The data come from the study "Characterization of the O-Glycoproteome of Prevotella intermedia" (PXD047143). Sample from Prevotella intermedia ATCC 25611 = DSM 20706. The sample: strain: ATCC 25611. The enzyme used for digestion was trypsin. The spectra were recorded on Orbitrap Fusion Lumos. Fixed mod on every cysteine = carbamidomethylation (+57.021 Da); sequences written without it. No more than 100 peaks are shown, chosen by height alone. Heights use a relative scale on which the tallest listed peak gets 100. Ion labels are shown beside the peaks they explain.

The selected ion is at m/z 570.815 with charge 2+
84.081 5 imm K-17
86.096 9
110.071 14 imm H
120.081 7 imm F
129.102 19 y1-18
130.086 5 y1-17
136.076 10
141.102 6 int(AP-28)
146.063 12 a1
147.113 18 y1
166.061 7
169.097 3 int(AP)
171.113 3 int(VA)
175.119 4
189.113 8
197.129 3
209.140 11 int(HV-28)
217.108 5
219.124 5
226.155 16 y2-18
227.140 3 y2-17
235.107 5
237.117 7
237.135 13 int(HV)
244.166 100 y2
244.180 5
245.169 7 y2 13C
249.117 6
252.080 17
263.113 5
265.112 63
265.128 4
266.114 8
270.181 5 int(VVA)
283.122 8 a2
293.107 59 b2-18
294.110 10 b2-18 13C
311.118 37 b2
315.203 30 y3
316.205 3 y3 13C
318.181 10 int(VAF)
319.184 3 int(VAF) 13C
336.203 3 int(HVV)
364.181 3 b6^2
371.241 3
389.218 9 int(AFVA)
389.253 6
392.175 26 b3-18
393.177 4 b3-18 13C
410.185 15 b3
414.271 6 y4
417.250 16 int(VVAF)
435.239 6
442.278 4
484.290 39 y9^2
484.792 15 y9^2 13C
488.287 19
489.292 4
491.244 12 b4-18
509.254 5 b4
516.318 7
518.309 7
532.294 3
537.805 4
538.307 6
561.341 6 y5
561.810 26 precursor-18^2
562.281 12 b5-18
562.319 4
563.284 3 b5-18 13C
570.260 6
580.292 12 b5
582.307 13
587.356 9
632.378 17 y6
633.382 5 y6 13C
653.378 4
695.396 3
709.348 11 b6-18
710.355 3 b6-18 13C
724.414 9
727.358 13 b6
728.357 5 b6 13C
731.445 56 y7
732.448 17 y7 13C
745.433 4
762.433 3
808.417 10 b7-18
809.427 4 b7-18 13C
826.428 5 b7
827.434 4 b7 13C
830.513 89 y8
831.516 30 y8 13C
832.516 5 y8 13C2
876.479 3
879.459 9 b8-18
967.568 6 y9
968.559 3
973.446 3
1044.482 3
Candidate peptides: {"(+42.01)-MHVVAFVAPK": "75%"}